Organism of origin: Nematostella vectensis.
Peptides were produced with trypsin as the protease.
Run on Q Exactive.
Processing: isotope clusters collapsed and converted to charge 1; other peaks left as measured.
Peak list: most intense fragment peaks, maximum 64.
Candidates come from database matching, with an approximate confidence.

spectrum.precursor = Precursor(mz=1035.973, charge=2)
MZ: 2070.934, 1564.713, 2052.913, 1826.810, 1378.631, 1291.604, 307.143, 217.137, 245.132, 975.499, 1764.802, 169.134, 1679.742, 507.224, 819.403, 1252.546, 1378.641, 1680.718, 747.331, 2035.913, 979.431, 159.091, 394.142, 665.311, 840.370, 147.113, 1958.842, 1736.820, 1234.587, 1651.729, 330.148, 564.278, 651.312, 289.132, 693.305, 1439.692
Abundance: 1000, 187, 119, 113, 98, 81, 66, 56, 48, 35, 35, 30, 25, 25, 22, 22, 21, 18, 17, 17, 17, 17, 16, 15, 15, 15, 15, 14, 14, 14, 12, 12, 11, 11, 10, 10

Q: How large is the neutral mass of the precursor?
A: Take the m/z, subtract 1.00728, multiply what remains by 2, and you get 2069.931 Da.

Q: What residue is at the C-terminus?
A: That is lysine (K).

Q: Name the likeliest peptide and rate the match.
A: LMFDWSGGSDRPASGSLC[+57.0215]K
Certainty: 99%
Competing matches: none found

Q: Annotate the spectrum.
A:
147.113: y1
159.091: immonium W
217.137: a2
245.132: b2
289.132: y2-H2O
307.143: y2
394.142: int MFD
507.224: b4
564.278: y5
651.312: y6
665.311: a5
693.305: b5
819.403: y8
840.370: y16++
975.499: y9
979.431: y18++
1234.587: y12
1252.546: b11
1291.604: y13
1378.641: y14
1651.729: b16
1679.742: y16
1764.802: b17
1826.810: y17
2070.934: parent